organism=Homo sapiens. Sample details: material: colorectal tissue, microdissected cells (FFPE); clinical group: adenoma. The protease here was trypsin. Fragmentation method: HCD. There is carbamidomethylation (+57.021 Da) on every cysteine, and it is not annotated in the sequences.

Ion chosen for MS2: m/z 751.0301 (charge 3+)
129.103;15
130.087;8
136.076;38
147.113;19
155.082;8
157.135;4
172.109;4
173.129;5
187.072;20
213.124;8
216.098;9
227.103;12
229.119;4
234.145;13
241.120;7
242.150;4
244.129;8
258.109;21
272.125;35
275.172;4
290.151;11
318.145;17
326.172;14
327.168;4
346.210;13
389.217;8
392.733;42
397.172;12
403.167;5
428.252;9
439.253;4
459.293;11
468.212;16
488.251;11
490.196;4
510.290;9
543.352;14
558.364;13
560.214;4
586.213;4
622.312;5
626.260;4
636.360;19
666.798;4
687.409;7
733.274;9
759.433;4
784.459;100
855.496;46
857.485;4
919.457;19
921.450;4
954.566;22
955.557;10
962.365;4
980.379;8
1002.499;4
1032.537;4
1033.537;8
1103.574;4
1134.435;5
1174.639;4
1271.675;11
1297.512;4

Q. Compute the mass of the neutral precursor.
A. It is 2250.068 Da, since (m/z − 1.00728) × 3 gives that value.

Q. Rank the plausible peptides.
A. {"GDVMSTACGTPGYVAPEVLAQK": "99%"}

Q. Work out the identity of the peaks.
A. {"147.113": "y1", "275.172": "y2", "346.210": "y3", "459.293": "y4", "558.364": "y5", "687.409": "y6", "784.459": "y7", "392.733": "y7++", "855.496": "y8", "428.252": "y8++", "954.566": "y9", "1174.639": "y11", "636.360": "y12++", "272.125": "b3", "403.167": "b4", "490.196": "b5", "980.379": "b10", "1297.512": "b13", "129.103": "y1-H2O", "130.087": "y1-NH3", "962.365": "b10-H2O", "244.129": "a3", "155.082": "internal PG", "227.103": "internal PE", "229.119": "internal EV", "318.145": "internal PGY", "326.172": "internal PEV", "439.253": "internal PEVL", "488.251": "internal PGYVA", "510.290": "internal PEVLA", "136.076": "imm(Y)"}